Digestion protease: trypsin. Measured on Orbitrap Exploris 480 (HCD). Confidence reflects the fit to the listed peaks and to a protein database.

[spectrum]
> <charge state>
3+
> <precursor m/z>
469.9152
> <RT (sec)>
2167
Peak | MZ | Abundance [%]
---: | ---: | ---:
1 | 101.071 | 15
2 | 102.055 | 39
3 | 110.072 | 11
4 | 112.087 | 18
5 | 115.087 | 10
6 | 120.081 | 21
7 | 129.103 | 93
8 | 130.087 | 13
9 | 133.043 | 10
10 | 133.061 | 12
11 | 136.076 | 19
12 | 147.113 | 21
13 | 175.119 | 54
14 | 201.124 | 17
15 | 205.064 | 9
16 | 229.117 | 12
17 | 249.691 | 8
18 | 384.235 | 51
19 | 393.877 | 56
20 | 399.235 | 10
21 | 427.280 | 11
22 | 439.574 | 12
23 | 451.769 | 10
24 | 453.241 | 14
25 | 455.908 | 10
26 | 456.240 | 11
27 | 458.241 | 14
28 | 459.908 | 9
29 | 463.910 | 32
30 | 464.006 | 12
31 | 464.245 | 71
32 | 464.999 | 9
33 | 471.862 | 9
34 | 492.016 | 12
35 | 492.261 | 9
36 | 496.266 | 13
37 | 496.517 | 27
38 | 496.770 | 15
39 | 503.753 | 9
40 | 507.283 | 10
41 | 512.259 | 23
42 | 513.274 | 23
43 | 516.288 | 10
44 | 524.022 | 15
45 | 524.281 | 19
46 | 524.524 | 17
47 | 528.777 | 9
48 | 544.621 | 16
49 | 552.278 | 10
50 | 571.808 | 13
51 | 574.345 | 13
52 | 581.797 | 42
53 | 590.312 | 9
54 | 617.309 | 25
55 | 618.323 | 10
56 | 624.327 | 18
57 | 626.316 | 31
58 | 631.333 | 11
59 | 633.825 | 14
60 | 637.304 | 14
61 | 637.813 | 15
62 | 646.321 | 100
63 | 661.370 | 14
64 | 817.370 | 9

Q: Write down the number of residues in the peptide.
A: Residues: 11.

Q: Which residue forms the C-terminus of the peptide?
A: R, arginine.

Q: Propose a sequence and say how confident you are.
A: VERQC[+57.0215]GSFLRR [0.99]

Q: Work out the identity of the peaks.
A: 101.071 [imm Q]; 102.055 [imm E]; 112.087 [imm R-NH3]; 120.081 [imm F]; 133.043 [imm C(cam)]; 175.119 [y1]; 201.124 [a2]; 229.117 [b2]; 393.877 [y9+++]; 427.280 [y3-NH3]; 463.910 [prec-H2O+++]; 464.245 [prec-NH3+++]; 503.753 [y8-NH3++]; 512.259 [y8++]; 513.274 [b4]; 574.345 [y4-NH3]; 581.797 [y9-NH3++]; 590.312 [y9++]; 617.309 [b10++]; 646.321 [y10-NH3++]; 661.370 [y5-NH3]; 817.370 [b7]